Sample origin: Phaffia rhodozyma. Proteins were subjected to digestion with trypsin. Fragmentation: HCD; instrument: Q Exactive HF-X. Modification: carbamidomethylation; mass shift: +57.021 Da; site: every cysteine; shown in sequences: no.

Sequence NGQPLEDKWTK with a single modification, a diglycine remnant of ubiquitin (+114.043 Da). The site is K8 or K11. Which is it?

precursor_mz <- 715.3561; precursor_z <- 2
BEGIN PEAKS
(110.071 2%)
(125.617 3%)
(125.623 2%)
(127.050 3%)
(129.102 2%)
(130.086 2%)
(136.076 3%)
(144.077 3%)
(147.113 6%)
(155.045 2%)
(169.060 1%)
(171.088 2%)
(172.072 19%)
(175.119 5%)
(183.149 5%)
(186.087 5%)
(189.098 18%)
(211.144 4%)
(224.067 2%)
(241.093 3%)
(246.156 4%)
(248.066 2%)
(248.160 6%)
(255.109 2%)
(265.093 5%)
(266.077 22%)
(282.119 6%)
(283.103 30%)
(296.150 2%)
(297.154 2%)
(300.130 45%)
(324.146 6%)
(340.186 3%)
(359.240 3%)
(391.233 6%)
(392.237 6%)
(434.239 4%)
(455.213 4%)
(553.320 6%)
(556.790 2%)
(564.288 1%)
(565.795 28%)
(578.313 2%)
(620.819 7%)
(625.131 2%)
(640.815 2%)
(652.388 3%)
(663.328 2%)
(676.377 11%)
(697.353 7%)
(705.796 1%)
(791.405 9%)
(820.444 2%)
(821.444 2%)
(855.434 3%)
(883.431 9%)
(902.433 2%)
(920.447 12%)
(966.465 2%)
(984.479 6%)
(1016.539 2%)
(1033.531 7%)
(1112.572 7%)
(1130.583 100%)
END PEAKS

The modification sits at K8, so the peptide is NGQPLEDK[+114.0429]WTK. When tested against y1 at 147.113, y2 at 248.160 and y3 at 434.239, the placement at K8 holds and the placement at K11 does not.

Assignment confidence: 0.99
Peaks accounted for: 129.10: y1-H2O, 130.09: y1-NH3, 144.08: a2, 147.11: y1, 155.05: b2-NH3, 172.07: b2, 183.15: PL-CO internal, 186.09: GQ internal, 211.14: PL internal, 248.16: y2, 282.12: b3-H2O, 283.10: b3-NH3, 300.13: b3, 340.19: PLE internal, 434.24: y3, 455.21: PLED internal, 556.79: y8-H2O++, 565.80: y8++, 620.82: y9-H2O++, 676.38: y4, 697.35: PLEDK[+114.0429] internal, 791.41: y5, 883.43: PLEDK[+114.0429]W internal, 902.43: y6-H2O, 920.45: y6, 1033.53: y7, 1112.57: y8-H2O, 1130.58: y8